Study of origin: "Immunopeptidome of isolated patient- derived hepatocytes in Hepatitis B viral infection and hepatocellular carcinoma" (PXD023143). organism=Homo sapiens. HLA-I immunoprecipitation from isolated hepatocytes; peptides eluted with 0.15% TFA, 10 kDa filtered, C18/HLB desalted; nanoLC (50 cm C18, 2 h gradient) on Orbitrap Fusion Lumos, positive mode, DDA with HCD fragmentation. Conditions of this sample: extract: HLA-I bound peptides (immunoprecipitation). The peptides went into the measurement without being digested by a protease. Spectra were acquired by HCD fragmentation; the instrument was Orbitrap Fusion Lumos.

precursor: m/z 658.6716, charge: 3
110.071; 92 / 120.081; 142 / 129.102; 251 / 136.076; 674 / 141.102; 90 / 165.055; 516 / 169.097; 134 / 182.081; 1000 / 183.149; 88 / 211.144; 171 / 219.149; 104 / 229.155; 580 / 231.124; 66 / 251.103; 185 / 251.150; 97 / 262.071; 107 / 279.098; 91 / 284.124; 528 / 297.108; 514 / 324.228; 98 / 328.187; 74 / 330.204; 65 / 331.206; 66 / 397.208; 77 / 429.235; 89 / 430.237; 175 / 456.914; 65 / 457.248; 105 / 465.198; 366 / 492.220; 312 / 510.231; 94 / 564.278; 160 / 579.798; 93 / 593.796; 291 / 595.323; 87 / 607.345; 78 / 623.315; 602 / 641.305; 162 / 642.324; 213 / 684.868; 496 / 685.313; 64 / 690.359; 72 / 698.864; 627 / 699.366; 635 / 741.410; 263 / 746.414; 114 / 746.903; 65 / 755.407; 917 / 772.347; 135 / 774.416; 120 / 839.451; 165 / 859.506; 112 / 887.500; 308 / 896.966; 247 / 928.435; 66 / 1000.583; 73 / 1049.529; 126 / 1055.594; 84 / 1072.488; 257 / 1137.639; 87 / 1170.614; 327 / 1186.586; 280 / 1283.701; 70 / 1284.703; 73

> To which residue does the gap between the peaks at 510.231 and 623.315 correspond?
The residue mass of leucine or isoleucine (L/I) is 113.084, which matches the gap of 113.084.

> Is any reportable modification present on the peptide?
No.

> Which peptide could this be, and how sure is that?
DEKHLPTLDHPIIPADY (prob. 99%)

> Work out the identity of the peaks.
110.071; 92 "imm H" / 120.081; 142 "n/a" / 129.102; 251 "n/a" / 136.076; 674 "imm Y" / 141.102; 90 "internal PA-CO" / 165.055; 516 "n/a" / 169.097; 134 "internal PA" / 182.081; 1000 "y1" / 183.149; 88 "internal LP-CO" / 211.144; 171 "internal LP" / 219.149; 104 "n/a" / 229.155; 580 "n/a" / 231.124; 66 "n/a" / 251.103; 185 "n/a" / 251.150; 97 "internal HL" / 262.071; 107 "n/a" / 279.098; 91 "y2-H2O" / 284.124; 528 "internal PAD" / 297.108; 514 "y2" / 324.228; 98 "internal PII" / 328.187; 74 "n/a" / 330.204; 65 "n/a" / 331.206; 66 "n/a" / 397.208; 77 "internal IPAD" / 429.235; 89 "n/a" / 430.237; 175 "n/a" / 456.914; 65 "n/a" / 457.248; 105 "n/a" / 465.198; 366 "y4" / 492.220; 312 "b4-H2O" / 510.231; 94 "b4" / 564.278; 160 "internal PTLDH" / 579.798; 93 "n/a" / 593.796; 291 "b10^2" / 595.323; 87 "a5" / 607.345; 78 "internal PIIPAD" / 623.315; 602 "b5" / 641.305; 162 "n/a" / 642.324; 213 "b11^2" / 684.868; 496 "n/a" / 685.313; 64 "n/a" / 690.359; 72 "n/a" / 698.864; 627 "b12^2" / 699.366; 635 "b12^2 isotope" / 741.410; 263 "n/a" / 746.414; 114 "n/a" / 746.903; 65 "n/a" / 755.407; 917 "b13^2" / 772.347; 135 "n/a" / 774.416; 120 "n/a" / 839.451; 165 "b15^2" / 859.506; 112 "n/a" / 887.500; 308 "n/a" / 896.966; 247 "b16^2" / 928.435; 66 "n/a" / 1000.583; 73 "n/a" / 1049.529; 126 "b9" / 1055.594; 84 "n/a" / 1072.488; 257 "n/a" / 1137.639; 87 "n/a" / 1170.614; 327 "n/a" / 1186.586; 280 "b10" / 1283.701; 70 "n/a" / 1284.703; 73 "n/a"